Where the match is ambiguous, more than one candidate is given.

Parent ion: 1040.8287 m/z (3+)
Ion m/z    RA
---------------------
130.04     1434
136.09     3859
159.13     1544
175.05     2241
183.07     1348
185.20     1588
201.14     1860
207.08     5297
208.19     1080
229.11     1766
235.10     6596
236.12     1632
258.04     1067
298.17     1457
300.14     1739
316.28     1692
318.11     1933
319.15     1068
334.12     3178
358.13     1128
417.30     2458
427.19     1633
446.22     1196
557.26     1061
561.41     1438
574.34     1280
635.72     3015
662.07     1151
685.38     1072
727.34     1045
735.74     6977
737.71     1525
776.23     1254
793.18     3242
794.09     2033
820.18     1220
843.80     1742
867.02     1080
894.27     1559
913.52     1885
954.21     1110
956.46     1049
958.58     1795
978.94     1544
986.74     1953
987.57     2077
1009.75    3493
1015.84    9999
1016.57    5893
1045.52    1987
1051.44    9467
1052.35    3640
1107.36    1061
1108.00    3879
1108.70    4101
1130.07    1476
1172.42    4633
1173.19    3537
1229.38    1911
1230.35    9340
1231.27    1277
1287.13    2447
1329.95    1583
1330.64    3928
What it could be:
#1 AYVESIDELAGGESDDAESRLPNLTQGQR, high
PTMs: none; Calculated monoisotopic mass: 3119.4643 Da; Explained intensity: 40%; Bonds covered: 14 of 28; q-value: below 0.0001; Protein: DNA topoisomerase 1 (topA, A0R5D9); Residues: 465-493; Stretches of unproven order: A1-Y2, S5-I6, S14-D15, D16-L21, P22-Q28
Annotation: y19²⁺ = 1015.84 | y20²⁺ = 1051.44 | b2 = 235.10 | a2 = 207.08 | y22²⁺ = 1172.42 | y21²⁺ = 1108.00 | immonium Y = 136.09 | y14²⁺ = 793.18 | b3 = 334.12 | y1 = 175.05 | y18²⁺ = 986.74 | y23²⁺ = 1229.38 | y8 = 913.52 | y17²⁺ = 958.58 | y25²⁺ = 1329.95 | y16²⁺ = 894.27 | y23³⁺ = 820.18 | y6-NH3 = 685.38

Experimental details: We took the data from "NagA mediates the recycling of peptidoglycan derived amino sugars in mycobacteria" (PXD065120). This one is from Mycolicibacterium smegmatis. Protease for the digest: trypsin. Which instrument? Orbitrap Fusion. Fragment masses are of low resolution, good to about 0.5 m/z.